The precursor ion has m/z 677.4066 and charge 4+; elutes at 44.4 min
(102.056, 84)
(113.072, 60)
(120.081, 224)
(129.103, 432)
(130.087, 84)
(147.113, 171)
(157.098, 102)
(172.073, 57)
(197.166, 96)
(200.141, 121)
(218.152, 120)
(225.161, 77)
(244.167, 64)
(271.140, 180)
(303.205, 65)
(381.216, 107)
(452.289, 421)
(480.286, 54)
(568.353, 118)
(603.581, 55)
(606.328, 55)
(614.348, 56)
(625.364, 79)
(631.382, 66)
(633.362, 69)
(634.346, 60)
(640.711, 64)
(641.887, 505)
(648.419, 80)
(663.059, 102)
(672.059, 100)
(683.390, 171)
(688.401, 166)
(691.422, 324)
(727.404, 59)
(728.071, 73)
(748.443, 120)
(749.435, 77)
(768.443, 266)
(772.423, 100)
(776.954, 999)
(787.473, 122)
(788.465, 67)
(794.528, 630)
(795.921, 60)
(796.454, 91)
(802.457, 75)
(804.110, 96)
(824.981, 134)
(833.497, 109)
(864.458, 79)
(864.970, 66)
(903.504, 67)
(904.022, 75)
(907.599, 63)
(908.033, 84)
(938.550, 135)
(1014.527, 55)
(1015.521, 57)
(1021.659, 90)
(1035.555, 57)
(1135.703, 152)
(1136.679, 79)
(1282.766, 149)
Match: RVVQAEIENLKKLGVEIVTNAVVGK - good
Modifications: none | Molecular formula: C120H212N34O36 | Precursor error: +6.3 ppm | Bonds covered: 7 of 24 | From protein: Glutamate synthase (NADPH/NADH) small chain (SAMN02745219_02206, A0A1M6I5E3) | Protein positions: 194-218 | Residues the ladder does not order: R1-E6, E8-E16, T19-V22, V23-G24
Fragment assignments: y1 (147.113); y3 (303.205); y7 (688.401); y8 (787.473); b6 (683.390); b7 (796.454); b16++ (904.022); b17+++ (640.711); y1-H2O (129.103); y1-NH3 (130.087); imm(E) (102.056)

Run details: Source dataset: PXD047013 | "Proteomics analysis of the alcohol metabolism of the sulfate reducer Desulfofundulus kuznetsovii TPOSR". The sample was prepared from Desulfofundulus sp. TPOSR. enzyme=trypsin. Fragmentation was carried out by HCD, with Orbitrap Exploris 480 as the instrument.